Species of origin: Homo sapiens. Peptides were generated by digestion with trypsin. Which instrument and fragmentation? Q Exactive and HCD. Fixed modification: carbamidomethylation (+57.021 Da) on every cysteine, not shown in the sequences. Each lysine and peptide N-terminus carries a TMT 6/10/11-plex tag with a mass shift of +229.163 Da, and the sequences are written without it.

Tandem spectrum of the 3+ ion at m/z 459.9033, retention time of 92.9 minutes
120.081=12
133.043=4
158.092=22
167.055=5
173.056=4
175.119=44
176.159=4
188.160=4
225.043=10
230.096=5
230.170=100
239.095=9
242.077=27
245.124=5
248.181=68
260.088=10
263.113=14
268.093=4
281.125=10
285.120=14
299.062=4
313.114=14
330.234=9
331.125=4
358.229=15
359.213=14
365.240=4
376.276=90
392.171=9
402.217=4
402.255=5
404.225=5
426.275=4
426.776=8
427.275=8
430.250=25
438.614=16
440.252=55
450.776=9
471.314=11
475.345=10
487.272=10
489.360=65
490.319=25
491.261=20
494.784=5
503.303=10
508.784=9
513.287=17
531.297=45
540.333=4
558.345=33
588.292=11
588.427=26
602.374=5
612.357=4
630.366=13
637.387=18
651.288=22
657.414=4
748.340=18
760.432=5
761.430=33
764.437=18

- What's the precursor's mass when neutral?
  Evaluating 3 × (m/z − 1.00728) gives 1376.688 Da.

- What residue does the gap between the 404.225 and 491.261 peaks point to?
  gap=87.036; residue=serine (S); residue mass=87.032

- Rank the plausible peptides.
  EATVPCSATGR, secure, 99%

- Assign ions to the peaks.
  230.17 (intact tag); 531.30 (b3); 175.12 (y1); 430.25 (b2); 158.09 (y1-NH3); 651.29 (y6); 491.26 (y5); 748.34 (y7); 513.29 (b3-H2O); 359.21 (b1); 630.37 (b4); 503.30 (a3); 402.26 (a2); 404.23 (y4); 602.37 (a4); 612.36 (b4-H2O); 133.04 (Imm-C(cam))

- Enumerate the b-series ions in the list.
  b1, b2, b3 and b4.

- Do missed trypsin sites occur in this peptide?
  No site was missed.